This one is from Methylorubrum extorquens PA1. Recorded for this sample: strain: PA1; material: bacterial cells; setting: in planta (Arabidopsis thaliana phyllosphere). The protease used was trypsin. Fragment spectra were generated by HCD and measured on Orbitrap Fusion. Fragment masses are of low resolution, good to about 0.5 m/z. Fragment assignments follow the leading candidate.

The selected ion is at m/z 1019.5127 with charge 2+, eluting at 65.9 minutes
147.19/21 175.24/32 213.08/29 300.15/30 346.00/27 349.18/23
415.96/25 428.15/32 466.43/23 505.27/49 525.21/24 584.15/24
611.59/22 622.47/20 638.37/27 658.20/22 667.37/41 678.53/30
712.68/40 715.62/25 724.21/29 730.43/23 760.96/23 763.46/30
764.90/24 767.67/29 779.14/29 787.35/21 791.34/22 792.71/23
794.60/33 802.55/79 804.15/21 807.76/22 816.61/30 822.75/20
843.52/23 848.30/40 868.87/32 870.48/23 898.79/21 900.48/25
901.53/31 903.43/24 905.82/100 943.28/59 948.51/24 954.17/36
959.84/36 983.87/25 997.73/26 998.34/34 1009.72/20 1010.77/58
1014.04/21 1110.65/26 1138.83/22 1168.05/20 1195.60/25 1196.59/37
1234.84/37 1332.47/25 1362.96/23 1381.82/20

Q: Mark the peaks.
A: 147.19 [y1 +K]; 505.27 [y5]; 843.52 [y8 +PLQ]; 1234.84 [y11 +FDE]; 905.82 [y16++]; 300.15 [b3 +LDA]; 428.15 [b4 +Q]; 1195.60 [b10]; 658.20 [b6-H2O]; 787.35 [b7-NH3]; 1010.77 [precursor-H2O++]

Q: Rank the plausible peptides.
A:
#1 LDAQTFKFDEPLQAATDK, 0.95

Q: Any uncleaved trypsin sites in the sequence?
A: 1 (after K7).

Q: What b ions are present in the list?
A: b3, b4 and b10.

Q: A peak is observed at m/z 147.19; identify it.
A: The peak at m/z 147.19 is y1: the last residue (K), charge 1+.

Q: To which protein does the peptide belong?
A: Transaldolase (tal, A0AAX3WE21), residues 370 to 387.